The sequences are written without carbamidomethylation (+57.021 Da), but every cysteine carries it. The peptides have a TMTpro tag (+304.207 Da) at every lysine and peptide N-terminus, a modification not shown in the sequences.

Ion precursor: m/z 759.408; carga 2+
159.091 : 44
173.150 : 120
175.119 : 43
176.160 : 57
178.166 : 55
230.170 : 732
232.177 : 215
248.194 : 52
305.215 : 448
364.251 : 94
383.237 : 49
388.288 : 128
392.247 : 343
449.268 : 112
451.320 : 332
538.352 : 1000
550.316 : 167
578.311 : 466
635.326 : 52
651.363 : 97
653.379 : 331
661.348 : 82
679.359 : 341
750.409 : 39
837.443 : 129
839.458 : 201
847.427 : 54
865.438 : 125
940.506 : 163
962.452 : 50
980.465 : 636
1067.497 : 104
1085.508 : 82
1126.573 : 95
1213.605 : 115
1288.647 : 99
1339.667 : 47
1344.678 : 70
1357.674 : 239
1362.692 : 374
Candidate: SGETWDSK
Confidence: confident
Calculated monoisotopic mass: 1516.8019 Da
Explained intensity: 68%
Bonds covered: 7 of 7
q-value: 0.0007
Protein match: Dipeptidyl peptidase 3 (DPP3, Q9NY33)
Location: 491-498
Order taken from the database: none
Fragment assignments:
| m/z | ion |
|---|---|
| 159.09 | imm W |
| 305.22 | intact tag |
| 364.25 | a1 |
| 392.25 | b1 |
| 449.27 | b2 |
| 451.32 | y1 |
| 538.35 | y2 |
| 550.32 | a3 |
| 578.31 | b3 |
| 651.36 | a4 |
| 653.38 | y3 |
| 661.35 | b4-H2O |
| 679.36 | b4 |
| 750.41 | precursor-H2O++ |
| 837.44 | a5 |
| 839.46 | y4 |
| 847.43 | b5-H2O |
| 865.44 | b5 |
| 940.51 | y5 |
| 962.45 | b6-H2O |
| 980.47 | b6 |
| 1067.50 | b7 |
| 1126.57 | y7 |

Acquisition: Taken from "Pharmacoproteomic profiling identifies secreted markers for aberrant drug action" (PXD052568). The sample was obtained from Homo sapiens. Recorded for this sample: strain: HepaRG. Digestion of the proteins employed trypsin.